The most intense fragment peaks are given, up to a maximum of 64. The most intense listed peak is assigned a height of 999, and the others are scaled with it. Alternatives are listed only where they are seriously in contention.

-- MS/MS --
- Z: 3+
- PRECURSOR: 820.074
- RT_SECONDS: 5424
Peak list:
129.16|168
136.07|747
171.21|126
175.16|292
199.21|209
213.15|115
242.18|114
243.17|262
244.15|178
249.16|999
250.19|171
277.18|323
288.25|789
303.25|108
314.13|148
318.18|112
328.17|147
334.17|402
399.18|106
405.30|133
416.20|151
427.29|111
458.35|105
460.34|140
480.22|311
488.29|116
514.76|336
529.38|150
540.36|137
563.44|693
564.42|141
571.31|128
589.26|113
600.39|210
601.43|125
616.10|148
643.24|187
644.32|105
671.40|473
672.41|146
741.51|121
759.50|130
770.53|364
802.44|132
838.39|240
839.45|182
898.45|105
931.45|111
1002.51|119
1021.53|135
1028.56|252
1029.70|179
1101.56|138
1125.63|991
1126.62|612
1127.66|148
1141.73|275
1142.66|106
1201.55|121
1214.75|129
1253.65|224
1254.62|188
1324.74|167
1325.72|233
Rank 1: YIGVMADAAEIAGAPPEYVHDLR (near certain, 99%)
Elemental formula: C110H168N28O34S
Calculated mass: 2457.1998 Da
Share of listed intensity explained: 54%
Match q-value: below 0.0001
Measured neutral mass: 2457.200 Da
Residues the ladder does not order: Y1-I2, V4-E10, G13-A14, Y18-V19, H20-D21
Peak annotations:
mz,ion
175.16,y1
288.25,y2
540.36,y4
802.44,y6
931.45,y7
1028.56,y8
514.76,y8++
1125.63,y9
563.44,y9++
1253.65,y11
1324.74,y12
480.22,y13+++
277.18,b2
334.17,b3
1021.53,b10
249.16,a2
405.30,a4
136.07,imm Y
1029.70,y8 M+1
1126.62,y9 M+1
1254.62,y11 M+1

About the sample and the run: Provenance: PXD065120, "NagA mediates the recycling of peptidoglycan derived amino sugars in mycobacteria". This one is from Mycolicibacterium smegmatis. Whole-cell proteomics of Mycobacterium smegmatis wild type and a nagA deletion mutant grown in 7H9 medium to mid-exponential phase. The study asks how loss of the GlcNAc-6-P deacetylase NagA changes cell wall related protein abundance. Conditions of this sample: material: whole cells; medium: Middlebrook 7H9; time: mid-exponential phase (OD600 0.8); genotype: wild type. The sample was digested using trypsin. Which instrument? Orbitrap Fusion. Expect fragment mass errors of up to 0.5 m/z.